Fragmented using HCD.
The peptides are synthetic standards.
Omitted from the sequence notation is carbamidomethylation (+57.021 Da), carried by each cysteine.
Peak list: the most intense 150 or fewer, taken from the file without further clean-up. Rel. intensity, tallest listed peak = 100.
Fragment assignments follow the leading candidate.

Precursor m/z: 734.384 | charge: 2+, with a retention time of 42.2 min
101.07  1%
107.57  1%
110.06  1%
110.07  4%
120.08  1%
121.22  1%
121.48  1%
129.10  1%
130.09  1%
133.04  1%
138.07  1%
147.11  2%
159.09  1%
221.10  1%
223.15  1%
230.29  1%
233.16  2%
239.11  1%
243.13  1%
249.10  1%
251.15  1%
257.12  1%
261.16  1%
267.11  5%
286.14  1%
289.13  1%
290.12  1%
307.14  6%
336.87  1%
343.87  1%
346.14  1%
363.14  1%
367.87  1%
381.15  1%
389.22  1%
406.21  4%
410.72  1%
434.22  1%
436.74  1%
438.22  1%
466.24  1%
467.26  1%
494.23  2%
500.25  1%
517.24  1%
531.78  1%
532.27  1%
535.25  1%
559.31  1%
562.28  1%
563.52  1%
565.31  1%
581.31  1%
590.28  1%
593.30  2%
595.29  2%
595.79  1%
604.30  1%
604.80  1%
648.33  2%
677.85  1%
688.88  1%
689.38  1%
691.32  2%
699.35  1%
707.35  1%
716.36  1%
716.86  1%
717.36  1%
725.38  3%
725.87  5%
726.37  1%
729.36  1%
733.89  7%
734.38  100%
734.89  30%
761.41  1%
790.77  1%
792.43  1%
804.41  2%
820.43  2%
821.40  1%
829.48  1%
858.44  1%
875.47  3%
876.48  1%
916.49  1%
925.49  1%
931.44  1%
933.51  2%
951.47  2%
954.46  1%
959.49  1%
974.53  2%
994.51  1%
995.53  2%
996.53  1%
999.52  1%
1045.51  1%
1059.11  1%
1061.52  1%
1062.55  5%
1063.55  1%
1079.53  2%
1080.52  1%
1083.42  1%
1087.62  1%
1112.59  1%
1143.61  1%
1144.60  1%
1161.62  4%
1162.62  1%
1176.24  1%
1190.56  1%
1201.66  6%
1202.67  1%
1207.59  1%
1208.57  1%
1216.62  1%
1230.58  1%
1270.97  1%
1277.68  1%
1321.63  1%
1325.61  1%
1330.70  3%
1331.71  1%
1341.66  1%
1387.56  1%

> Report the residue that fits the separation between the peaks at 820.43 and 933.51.
Observed 113.08, residue mass 113.08, matched to leucine or isoleucine (L/I).

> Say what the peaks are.
147.11 → y1
307.14 → y2
406.21 → y3
535.25 → y4
648.33 → y5
875.47 → y7
974.53 → y8
1087.62 → y9
1201.66 → y10
1330.70 → y11
267.11 → b2
381.15 → b3
494.23 → b4
593.30 → b5
707.35 → b6
820.43 → b7
410.72 → b7²⁺
933.51 → b8
467.26 → b8²⁺
1062.55 → b9
531.78 → b9²⁺
1161.62 → b10
581.31 → b10²⁺
129.10 → y1-H2O
130.09 → y1-NH3
289.13 → y2-H2O
290.12 → y2-NH3
517.24 → y4-H2O
858.44 → y7-NH3
249.10 → b2-H2O
363.14 → b3-H2O
916.49 → b8-NH3
1143.61 → b10-H2O
1144.60 → b10-NH3
239.11 → a2
466.24 → a4
565.31 → a5
725.38 → precursor-H2O²⁺
725.87 → precursor-NH3²⁺
734.38 → precursor²⁺
243.13 → internal LE
110.07 → H immonium
133.04 → C(cam) immonium
726.37 → precursor-NH3²⁺ M+1
734.89 → precursor²⁺ M+1
876.48 → y7 M+1
1063.55 → b9 M+1
1162.62 → b10 M+1
1202.67 → y10 M+1
1331.71 → y11 M+1

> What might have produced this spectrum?
HENLVNLLEVCK
Assignment confidence: confident, 99%

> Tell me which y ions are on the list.
y1, y2, y3, y4, y5, y7, y8, y9, y10 and y11.

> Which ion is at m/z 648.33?
The signal at m/z 648.33 is annotated y5: the last 5 residues (LEVCK), charge 1+.